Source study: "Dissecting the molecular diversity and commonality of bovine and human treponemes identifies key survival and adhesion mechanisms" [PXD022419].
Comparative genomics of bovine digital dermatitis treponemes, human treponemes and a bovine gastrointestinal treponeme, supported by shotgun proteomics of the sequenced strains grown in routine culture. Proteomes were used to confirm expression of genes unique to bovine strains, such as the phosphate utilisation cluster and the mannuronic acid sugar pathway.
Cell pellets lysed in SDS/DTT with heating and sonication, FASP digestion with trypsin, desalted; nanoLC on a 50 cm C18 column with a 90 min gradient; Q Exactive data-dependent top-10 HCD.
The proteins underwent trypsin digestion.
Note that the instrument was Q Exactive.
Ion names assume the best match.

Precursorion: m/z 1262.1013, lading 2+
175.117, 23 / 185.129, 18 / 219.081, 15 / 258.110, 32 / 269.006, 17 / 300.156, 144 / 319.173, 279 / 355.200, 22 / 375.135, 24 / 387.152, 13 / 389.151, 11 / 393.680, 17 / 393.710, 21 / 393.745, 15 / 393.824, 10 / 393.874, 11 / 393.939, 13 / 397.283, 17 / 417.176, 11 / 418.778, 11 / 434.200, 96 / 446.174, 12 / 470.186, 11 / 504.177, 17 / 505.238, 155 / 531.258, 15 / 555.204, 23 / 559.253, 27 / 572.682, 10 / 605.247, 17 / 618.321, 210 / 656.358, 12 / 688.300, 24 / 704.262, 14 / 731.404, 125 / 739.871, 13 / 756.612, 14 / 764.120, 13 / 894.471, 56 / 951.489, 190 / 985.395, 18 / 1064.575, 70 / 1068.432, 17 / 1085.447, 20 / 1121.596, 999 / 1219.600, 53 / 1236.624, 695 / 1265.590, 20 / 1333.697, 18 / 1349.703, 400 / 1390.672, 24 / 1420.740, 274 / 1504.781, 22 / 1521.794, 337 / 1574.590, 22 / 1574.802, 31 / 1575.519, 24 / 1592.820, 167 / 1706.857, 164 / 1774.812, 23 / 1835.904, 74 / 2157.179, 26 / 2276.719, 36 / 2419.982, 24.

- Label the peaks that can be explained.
  y1 +R = 175.117 | y3 +SG = 319.173 | y4 +D = 434.200 | y5 +A = 505.238 | y6 +L = 618.321 | y7 +I = 731.404 | y8 +Y = 894.471 | y9 +G = 951.489 | y10 +L = 1064.575 | y11 +G = 1121.596 | y12 +N(+0.98) = 1236.624 | y13 +L = 1349.703 | y14 +A = 1420.740 | y15 +T = 1521.794 | y16 +A = 1592.820 | y17 +N = 1706.857 | y18 +E = 1835.904 | b2 +AL = 185.129 | b3 +D = 300.156 | b5 +MQ = 559.253 | b6 +E = 688.300 | y4-NH3 = 417.176 | y12-NH3 = 1219.600 | y15-NH3 = 1504.781 | y16-H2O = 1574.802 | b9-NH3 = 985.395 | b10-H2O = 1085.447 | b17-H2O = 1774.812 | a5 = 531.258 | int QE = 258.110 | int DMQ = 375.135 | int QEE = 387.152 | int MQE = 389.151 | int DMQE = 504.177

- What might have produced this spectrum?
  ALDMQEENATALN(+0.98)GLGYILADSGR
Match probability: 99%